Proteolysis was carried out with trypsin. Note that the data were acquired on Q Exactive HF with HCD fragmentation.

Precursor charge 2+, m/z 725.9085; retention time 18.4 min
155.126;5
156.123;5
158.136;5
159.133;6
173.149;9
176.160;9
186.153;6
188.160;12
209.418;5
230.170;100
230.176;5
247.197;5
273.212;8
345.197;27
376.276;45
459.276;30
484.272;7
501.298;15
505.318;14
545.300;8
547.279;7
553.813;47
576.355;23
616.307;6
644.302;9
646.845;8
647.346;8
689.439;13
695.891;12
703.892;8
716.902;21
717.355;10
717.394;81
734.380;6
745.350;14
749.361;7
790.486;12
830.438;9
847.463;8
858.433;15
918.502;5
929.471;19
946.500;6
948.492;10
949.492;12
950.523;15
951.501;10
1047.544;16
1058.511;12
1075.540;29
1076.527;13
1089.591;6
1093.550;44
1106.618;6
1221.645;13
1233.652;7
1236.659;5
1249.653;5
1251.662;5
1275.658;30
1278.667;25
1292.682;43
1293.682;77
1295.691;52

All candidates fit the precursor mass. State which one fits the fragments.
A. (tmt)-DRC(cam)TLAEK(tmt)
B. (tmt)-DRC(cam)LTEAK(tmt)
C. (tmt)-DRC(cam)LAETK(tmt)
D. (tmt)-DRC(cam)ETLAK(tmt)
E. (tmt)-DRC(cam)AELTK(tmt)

Answer: A ((tmt)-DRC(cam)TLAEK(tmt)).

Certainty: 0.99
Fragment matches:
whole tag	230.170
b1	345.197
y1	376.276
b2-NH3	484.272
b2	501.298
y2	505.318
y7-NH3++	545.300
y7++	553.813
y3	576.355
b3-NH3	644.302
y4	689.439
precursor-H2O++	716.902
precursor-NH3++	717.394
b4-NH3	745.350
y5	790.486
b5-NH3	858.433
a6	918.502
b6-NH3	929.471
b6	946.500
y6	950.523
a7	1047.544
b7-NH3	1058.511
b7	1075.540
y7-NH3	1089.591
y7	1106.618